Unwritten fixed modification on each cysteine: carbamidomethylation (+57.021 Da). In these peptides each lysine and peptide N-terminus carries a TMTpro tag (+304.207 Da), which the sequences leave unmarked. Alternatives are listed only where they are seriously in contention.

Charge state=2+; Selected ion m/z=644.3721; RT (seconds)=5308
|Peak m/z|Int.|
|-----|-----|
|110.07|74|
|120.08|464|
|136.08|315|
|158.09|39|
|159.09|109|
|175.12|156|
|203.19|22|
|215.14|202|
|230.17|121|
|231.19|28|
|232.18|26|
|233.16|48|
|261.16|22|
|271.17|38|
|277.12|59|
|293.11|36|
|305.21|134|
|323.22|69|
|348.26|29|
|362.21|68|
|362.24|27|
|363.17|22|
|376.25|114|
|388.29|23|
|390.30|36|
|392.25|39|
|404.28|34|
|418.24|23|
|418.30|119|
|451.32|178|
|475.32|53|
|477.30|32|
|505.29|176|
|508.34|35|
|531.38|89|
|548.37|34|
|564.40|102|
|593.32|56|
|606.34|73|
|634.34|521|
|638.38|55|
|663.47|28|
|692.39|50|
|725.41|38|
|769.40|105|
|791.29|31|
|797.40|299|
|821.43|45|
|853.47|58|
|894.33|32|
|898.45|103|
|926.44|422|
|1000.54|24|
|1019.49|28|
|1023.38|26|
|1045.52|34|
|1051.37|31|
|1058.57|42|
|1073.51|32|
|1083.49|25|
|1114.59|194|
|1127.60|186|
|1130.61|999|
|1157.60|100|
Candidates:
- GLYSQFLR (0.99)
Modified residues: only the fixed ones
Elemental formula: C54[13C]7H95N13[15N]2O15
Calculated mass: 1286.7308 Da
Error: -0.9 ppm
Explained intensity: 21%
Backbone bonds with an ion: 7 of 7
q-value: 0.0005
Protein match: TBC1 domain family member 13 (Tbc1d13, Q8R3D1)
Location: 68-75
Protein's organism: Mus musculus
Order not fixed by the main ion series: none
Identified fragments:
- immonium F, 120.08
- immonium Y, 136.08
- y1-NH3, 158.09
- y1, 175.12
- y2-NH3, 271.17
- cleaved tag, 305.21
- b1, 362.24
- y3-NH3, 418.24
- b2, 475.32
- b3, 638.38
- b4, 725.41
- b5, 853.47
- b6, 1000.54

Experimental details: The biological material was derived from Mus musculus. The protein sample was treated with trypsin for digestion. Instrument: Orbitrap Fusion Lumos.